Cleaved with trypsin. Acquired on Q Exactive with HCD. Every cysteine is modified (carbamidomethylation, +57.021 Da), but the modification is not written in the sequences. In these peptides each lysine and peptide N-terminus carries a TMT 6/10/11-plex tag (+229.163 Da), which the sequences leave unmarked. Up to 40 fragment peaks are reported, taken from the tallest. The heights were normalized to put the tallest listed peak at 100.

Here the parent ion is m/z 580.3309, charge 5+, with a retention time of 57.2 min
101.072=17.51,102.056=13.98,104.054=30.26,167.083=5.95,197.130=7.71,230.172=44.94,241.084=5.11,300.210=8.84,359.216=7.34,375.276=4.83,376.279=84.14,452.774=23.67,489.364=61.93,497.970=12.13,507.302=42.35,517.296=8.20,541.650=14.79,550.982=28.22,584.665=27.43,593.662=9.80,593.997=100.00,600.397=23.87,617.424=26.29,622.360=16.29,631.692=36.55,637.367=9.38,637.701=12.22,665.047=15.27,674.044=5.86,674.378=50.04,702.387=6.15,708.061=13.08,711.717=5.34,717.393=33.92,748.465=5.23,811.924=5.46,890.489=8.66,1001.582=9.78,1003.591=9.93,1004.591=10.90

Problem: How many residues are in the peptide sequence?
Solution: Residue count: 16.

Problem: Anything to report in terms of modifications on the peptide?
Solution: Negative.

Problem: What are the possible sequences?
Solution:
* AMKDEEKMELQEMQLK: secure, 99%

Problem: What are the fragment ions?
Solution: imm. Q (101.072) | imm. E (102.056) | imm. M (104.054) | whole tag (230.172) | y1 (376.279) | b4(2+) (452.774) | y2 (489.364) | b7(3+) (507.302) | b5(2+) (517.296) | b8(3+) (550.982) | b9(3+) (593.997) | y3-NH3 (600.397) | y3 (617.424) | b10(3+) (631.692) | b11(3+) (674.378) | b12(3+) (717.393) | y4 (748.465) | b9(2+) (890.489)